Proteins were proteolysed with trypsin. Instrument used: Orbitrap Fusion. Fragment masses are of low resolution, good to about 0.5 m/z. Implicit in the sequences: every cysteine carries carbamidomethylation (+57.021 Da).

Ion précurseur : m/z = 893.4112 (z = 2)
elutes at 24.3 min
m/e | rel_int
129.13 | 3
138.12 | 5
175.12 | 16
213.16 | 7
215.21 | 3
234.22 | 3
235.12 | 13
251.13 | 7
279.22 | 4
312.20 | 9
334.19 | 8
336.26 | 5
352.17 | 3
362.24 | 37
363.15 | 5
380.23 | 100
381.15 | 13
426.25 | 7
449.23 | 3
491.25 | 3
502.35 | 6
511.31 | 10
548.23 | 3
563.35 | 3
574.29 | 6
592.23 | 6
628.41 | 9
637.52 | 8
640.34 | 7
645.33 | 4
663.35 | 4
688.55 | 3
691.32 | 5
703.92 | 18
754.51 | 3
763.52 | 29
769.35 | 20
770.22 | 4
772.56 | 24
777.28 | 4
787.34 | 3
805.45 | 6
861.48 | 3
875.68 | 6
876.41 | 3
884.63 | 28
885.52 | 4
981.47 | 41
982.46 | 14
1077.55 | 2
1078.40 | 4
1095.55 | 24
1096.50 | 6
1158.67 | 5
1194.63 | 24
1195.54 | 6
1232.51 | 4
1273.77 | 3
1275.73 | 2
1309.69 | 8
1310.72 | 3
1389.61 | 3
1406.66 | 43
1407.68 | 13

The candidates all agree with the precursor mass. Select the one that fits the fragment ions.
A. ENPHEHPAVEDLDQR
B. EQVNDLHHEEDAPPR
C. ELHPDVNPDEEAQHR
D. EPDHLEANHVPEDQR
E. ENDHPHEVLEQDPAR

Which one? C, ELHPDVNPDEEAQHR.

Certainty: confident
Marked peaks: {"y(1)": 175.12, "y(2)": 312.20, "y(4)": 511.31, "y(5)": 640.34, "y(6)": 769.35, "y(8)": 981.47, "y(8)++": 491.25, "y(9)": 1095.55, "y(9)++": 548.23, "y(10)": 1194.63, "y(11)": 1309.69, "y(12)": 1406.66, "y(12)++": 703.92, "y(13)++": 772.56, "b(3)": 380.23, "b(5)": 592.23, "b(6)": 691.32, "b(7)": 805.45, "b(11)": 1275.73, "y(9)-H2O": 1077.55, "y(9)-NH3": 1078.40, "y(12)-NH3": 1389.61, "y(13)-H2O++": 763.52, "b(3)-H2O": 362.24, "b(5)-H2O": 574.29, "b(7)-H2O": 787.34, "a(2)": 215.21, "a(3)": 352.17, "a(4)": 449.23, "a(6)": 663.35, "p-H2O++": 884.63, "b(3) M+1": 381.15, "y(6) M+1": 770.22, "y(8) M+1": 982.46, "y(9) M+1": 1096.50, "y(10) M+1": 1195.54, "y(11) M+1": 1310.72, "y(12) M+1": 1407.68}